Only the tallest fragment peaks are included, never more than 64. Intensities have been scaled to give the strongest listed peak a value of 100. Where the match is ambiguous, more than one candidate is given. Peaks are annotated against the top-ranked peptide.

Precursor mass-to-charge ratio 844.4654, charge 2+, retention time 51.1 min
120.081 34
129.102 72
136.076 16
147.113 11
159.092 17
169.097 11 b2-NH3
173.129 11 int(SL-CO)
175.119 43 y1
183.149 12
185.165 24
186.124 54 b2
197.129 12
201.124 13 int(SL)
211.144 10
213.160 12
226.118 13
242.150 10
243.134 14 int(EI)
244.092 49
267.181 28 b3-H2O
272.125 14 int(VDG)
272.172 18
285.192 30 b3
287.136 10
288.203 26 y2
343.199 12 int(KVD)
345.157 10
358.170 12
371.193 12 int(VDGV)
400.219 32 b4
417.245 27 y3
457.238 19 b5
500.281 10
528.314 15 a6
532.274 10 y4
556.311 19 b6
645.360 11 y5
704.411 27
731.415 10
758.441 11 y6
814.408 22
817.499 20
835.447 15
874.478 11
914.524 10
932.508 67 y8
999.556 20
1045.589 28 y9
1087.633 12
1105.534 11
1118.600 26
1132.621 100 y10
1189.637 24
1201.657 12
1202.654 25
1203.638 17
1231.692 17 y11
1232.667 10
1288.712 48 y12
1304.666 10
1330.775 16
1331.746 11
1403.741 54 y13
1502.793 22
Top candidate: GKVDGVSLSSLLDEIR
Certainty: 0.99
PTMs: none
Calculated monoisotopic mass: 1686.9152 Da
Intensity explained: 52%
Cleavages seen: 13 of 15
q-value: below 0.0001
Order not fixed by the main ion series: G1-K2

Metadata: Protein digestion was performed with trypsin. Instrument of acquisition: Q Exactive.